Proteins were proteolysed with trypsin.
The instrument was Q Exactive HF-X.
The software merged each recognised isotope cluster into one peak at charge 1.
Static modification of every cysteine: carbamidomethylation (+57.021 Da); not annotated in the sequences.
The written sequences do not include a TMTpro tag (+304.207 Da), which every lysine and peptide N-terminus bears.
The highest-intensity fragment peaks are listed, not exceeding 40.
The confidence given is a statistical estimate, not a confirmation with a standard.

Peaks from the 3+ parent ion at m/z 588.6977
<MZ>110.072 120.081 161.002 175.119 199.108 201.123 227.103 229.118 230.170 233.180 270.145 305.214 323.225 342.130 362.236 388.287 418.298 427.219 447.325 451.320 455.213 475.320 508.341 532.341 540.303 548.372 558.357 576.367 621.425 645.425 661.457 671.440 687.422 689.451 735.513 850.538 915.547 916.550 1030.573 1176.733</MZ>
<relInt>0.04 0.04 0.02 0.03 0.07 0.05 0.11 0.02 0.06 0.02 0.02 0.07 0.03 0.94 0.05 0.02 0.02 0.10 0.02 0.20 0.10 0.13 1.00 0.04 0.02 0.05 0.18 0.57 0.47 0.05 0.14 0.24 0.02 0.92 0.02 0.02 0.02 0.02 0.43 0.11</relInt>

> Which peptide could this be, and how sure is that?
{"GLTIPEDILGK": "99%"}

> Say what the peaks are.
y2 508.341
int(PED) 342.130
b4 689.451
b3 576.367
y3 621.425
b7 1030.573
b4-18 671.440
y1 451.320
b3-18 558.357
a4 661.457
b2 475.320
int(PE) 227.103
int(IPED) 455.213
intact tag 305.214
int(PE-28) 199.108
a3 548.372
b1 362.236
int(DI-28) 201.123
int(DI) 229.118
a2 447.325
b6 915.547

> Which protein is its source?
mitogen-activated protein kinase kinase (LOC103058491, A0A9F2RA39), residues 79 to 89.

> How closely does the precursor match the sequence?
The deviation from the calculated m/z of 588.6969 is +1.3 ppm.

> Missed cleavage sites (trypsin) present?
None.

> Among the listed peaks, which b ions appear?
b1, b2, b3, b4, b6 and b7.